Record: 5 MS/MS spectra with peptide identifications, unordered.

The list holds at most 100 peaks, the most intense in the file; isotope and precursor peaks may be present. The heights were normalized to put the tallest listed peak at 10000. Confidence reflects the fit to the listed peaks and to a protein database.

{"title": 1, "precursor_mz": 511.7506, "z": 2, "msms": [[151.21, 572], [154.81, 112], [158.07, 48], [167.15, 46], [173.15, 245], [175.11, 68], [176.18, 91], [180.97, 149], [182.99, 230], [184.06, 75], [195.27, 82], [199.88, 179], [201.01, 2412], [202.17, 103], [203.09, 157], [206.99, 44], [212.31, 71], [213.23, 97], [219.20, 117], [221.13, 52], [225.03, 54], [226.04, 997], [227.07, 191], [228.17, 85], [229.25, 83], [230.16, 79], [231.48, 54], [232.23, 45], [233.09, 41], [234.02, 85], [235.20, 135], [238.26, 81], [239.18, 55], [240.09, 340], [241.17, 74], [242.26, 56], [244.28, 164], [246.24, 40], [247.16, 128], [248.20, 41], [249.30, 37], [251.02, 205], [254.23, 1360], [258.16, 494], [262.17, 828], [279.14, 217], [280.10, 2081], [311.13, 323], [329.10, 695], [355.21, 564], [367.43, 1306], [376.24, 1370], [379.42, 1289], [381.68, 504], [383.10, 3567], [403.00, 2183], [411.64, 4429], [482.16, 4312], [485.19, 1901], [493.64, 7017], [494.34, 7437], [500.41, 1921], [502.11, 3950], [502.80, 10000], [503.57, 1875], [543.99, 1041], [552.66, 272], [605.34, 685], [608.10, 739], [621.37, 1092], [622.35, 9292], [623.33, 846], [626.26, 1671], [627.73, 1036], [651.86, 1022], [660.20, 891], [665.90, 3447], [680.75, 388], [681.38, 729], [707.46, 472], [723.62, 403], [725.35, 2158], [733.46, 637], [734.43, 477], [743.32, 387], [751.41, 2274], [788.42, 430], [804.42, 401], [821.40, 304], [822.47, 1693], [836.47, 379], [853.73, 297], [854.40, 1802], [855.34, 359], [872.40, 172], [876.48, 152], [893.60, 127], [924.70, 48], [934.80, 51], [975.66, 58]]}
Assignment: EAAEQDVEK(+4.03)
Certainty: secure
Elemental formula: C41H63[2H]4N11O19 | Measured neutral mass: 1021.487 Da | Order taken from the database: E1-A2
Explained peaks: y1 at 151.21 | y2 at 280.10 | y3 at 379.42 | y4 at 494.34 | y5 at 622.35 | y6 at 751.41 | y6++ at 376.24 | y7 at 822.47 | y7++ at 411.64 | b2 at 201.01 | b7 at 743.32 | y2-H2O at 262.17 | y5-NH3 at 605.34 | y6-H2O at 733.46 | y6-H2O++ at 367.43 | y7-H2O at 804.42 | b2-H2O at 182.99 | b3-H2O at 254.23 | b4-H2O at 383.10 | b6-H2O at 626.26 | b7-H2O at 725.35 | b8-H2O at 854.40 | a2 at 173.15 | precursor-H2O++ at 502.80 | y5 iso1 at 623.33

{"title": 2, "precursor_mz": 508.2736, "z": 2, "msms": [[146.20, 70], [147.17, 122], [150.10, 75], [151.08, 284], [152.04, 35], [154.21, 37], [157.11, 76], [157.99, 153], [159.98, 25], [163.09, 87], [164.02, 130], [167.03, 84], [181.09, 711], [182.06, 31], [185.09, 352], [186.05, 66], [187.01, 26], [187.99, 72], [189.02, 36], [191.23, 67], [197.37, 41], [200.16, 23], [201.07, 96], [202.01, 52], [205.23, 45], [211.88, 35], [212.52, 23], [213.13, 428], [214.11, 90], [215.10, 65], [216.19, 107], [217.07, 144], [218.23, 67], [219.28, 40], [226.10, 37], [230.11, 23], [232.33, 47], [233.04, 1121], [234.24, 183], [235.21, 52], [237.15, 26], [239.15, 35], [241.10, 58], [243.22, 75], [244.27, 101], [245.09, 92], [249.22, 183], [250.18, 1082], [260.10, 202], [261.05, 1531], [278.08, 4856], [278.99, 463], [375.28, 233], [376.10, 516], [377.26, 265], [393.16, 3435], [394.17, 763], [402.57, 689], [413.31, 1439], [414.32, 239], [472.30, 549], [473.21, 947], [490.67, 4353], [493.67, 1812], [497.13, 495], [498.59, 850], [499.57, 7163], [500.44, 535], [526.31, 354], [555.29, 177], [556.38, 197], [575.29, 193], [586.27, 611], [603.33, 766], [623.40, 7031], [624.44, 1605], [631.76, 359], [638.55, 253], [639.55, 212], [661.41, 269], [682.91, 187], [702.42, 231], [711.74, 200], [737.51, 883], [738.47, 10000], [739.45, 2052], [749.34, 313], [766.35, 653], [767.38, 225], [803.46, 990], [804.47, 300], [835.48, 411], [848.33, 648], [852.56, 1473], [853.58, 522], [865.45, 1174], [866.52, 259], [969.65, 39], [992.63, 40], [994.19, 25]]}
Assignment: YNDPIYVK(+4.03)
Certainty: secure
Elemental formula: C48H66[2H]4N10O14 | Measured neutral mass: 1014.533 Da | Order taken from the database: none
Explained peaks: y1 at 151.08 | y3 at 413.31 | y4 at 526.31 | y5 at 623.40 | y6 at 738.47 | y7 at 852.56 | b2 at 278.08 | b3 at 393.16 | b5 at 603.33 | b6 at 766.35 | b7 at 865.45 | y7-NH3 at 835.48 | b2-H2O at 260.10 | b2-NH3 at 261.05 | b3-H2O at 375.28 | b3-NH3 at 376.10 | b4-H2O at 472.30 | b4-NH3 at 473.21 | b5-NH3 at 586.27 | b6-NH3 at 749.34 | b7-NH3 at 848.33 | a2 or y2 at 250.18 | precursor-H2O++ at 499.57 | b3 iso1 at 394.17 | y3 iso1 at 414.32 | y5 iso1 at 624.44 | y6 iso1 at 739.45 | b6 iso1 at 767.38 | y7 iso1 at 853.58 | b7 iso1 at 866.52

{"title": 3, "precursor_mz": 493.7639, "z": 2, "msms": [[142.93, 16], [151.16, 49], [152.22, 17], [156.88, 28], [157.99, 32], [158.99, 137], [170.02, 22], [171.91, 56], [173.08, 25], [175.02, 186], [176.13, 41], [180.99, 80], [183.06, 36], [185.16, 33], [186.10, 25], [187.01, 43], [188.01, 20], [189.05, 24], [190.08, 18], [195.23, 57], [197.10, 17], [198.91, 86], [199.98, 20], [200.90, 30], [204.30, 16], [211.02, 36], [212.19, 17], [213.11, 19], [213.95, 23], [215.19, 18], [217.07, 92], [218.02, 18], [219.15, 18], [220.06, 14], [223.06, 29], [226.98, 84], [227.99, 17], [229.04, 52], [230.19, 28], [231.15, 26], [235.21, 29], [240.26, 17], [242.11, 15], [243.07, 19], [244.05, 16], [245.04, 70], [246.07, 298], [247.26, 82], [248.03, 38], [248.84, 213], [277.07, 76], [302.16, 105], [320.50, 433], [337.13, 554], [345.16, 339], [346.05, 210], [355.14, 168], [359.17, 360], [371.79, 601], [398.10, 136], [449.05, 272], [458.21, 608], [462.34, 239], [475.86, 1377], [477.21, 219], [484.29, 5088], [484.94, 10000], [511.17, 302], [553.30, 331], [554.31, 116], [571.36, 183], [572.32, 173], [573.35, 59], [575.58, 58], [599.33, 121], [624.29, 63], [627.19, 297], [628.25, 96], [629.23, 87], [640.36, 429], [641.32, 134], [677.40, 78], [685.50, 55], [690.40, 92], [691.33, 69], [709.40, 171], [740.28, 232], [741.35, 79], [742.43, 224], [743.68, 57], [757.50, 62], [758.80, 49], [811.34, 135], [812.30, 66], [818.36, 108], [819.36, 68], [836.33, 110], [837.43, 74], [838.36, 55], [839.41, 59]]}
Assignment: EDGNILGHK(+4.03)
Certainty: probable
Elemental formula: C41H63[2H]4N13O15 | Measured neutral mass: 985.513 Da | Order taken from the database: E1-D2, G3-I5, G7-K9
Explained peaks: y3 at 345.16 | y4 at 458.21 | y7 at 742.43 | y7++ at 371.79 | y5-H2O at 553.30 | b5-H2O at 511.17 | precursor-H2O++ at 484.94 | y5-H2O iso1 at 554.31

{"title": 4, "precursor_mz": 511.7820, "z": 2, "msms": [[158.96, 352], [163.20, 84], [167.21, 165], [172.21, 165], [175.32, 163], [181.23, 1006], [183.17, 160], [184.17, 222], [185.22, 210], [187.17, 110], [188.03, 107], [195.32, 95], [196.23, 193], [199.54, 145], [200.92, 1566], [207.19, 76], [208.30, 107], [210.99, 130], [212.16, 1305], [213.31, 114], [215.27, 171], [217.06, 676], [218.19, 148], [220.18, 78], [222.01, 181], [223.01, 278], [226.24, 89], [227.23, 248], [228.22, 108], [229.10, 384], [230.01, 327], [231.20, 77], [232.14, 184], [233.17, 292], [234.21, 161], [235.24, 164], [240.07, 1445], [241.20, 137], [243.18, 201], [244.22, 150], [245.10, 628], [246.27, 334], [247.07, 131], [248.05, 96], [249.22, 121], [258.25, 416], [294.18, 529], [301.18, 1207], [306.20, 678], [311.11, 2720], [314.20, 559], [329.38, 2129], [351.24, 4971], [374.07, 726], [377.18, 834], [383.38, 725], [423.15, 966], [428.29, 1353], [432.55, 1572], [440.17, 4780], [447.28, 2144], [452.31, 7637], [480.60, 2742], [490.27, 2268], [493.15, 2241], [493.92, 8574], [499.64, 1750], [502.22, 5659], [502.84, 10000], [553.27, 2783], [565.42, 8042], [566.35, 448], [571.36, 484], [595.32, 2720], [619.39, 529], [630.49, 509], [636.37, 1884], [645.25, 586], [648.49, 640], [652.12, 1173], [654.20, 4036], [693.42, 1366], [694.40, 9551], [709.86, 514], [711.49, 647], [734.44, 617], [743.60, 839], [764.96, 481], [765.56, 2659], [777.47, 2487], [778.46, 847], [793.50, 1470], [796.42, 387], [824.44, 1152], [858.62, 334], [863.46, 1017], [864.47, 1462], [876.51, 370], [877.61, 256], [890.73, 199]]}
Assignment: EQAELTGLR(+6.02)
Certainty: secure
Elemental formula: C36[13C]6H73N13O16 | Measured neutral mass: 1021.549 Da | Order taken from the database: none
Explained peaks: y1 at 181.23 | y2 at 294.18 | y3 at 351.24 | y4 at 452.31 | y5 at 565.42 | y6 at 694.40 | y7 at 765.56 | y7++ at 383.38 | y8++ at 447.28 | b2 at 258.25 | b5 at 571.36 | y8-NH3 at 876.51 | b2-H2O at 240.07 | b3-H2O at 311.11 | b4-H2O at 440.17 | b5-H2O at 553.27 | b7-H2O at 711.49 | b8-H2O at 824.44 | a3 at 301.18 | precursor-H2O++ at 502.84 | y5 iso1 at 566.35 | y8-NH3 iso1 at 877.61

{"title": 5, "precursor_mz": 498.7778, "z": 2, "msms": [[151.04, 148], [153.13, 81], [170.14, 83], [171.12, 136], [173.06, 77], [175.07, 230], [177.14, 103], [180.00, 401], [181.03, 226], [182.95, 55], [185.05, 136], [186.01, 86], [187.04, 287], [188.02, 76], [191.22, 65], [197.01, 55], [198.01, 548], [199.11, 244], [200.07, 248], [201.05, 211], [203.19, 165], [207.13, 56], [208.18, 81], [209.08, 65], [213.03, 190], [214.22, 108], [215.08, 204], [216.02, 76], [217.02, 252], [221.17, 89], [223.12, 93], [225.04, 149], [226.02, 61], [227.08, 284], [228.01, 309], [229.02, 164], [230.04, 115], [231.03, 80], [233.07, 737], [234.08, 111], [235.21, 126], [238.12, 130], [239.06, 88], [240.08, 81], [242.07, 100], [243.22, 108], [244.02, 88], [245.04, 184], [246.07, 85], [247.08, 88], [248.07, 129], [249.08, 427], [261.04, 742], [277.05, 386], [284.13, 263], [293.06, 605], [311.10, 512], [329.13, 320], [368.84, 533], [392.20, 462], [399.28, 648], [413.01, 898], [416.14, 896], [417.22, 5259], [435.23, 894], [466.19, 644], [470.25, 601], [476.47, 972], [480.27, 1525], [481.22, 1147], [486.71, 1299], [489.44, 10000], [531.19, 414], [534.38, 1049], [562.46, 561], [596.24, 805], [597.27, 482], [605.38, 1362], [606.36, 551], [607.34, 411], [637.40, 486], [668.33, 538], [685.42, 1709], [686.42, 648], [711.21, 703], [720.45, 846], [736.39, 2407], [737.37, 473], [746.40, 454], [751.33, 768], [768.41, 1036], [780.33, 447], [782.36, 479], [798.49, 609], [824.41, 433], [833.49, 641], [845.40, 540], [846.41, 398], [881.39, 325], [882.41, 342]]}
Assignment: YPMAVGLNK(+4.03)
Certainty: secure
Elemental formula: C45H69[2H]4N11O12S | Measured neutral mass: 995.541 Da | Order taken from the database: G6-N8
Explained peaks: y4 at 435.23 | y5 at 534.38 | y6 at 605.38 | y7 at 736.39 | y8 at 833.49 | y8++ at 417.22 | b2 at 261.04 | b3 at 392.20 | b8 at 846.41 | a2 at 233.07 | precursor-H2O++ at 489.44 | y6 iso1 at 606.36 | y7 iso1 at 737.37

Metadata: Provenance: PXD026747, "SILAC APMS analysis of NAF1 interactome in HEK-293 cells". Organism: Homo sapiens. Affinity purification of GFP-tagged H/ACA RNP proteins (NAF1, NHP2, GAR1) from inducible HEK293 cells with SILAC labelling against control cells without the tagged protein. The aim is to map the interactome and the assembly intermediates of box H/ACA RNPs. Experimental condition: strain: Flp-In T-REx 293; material: cells; time: 3 h induction. Digested with trypsin. Spectra were acquired on LTQ Orbitrap Elite. Fragment masses are of low resolution, good to about 0.5 m/z.